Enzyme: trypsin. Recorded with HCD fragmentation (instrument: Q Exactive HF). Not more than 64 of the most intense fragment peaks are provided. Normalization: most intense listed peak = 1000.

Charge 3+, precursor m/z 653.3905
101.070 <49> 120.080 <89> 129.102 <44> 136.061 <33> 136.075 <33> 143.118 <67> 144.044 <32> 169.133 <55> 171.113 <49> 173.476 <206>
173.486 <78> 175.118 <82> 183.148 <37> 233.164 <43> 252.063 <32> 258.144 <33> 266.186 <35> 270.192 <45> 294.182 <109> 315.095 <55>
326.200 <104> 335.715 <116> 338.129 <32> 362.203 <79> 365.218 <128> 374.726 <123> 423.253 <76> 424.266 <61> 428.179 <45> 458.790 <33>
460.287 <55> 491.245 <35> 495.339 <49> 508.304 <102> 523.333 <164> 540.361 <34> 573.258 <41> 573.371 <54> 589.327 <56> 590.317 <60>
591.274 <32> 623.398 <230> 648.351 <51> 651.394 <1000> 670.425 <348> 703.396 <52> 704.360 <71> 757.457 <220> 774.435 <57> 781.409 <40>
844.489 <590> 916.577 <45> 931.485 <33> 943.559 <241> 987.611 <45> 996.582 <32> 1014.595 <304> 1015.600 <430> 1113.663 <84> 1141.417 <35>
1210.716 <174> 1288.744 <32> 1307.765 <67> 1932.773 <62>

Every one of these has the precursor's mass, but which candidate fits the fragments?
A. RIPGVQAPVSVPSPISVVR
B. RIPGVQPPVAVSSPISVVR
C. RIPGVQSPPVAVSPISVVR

B, sequence RIPGVQPPVAVSSPISVVR.

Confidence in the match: confident
Peak assignments: {"immonium Q": 101.070, "internal-VA-CO": 143.118, "internal-VA": 171.113, "y1+": 175.118, "internal-AVS": 258.144, "b2+": 270.192, "internal-PPV": 294.182, "b6++": 326.200, "y6++": 335.715, "internal-PPVA": 365.218, "b7++": 374.726, "b8++": 423.253, "b4+": 424.266, "y4+": 460.287, "a5+": 495.339, "b10++": 508.304, "b5+": 523.333, "y5+": 573.371, "a6+": 623.398, "b6+": 651.394, "y6+": 670.425, "y7+": 757.457, "y8+": 844.489, "y9+": 943.559, "a10+": 987.611, "y10-H2O+": 996.582, "y10+": 1014.595, "b10+": 1015.600, "y11+": 1113.663, "y12+": 1210.716, "b13+": 1288.744, "y13+": 1307.765}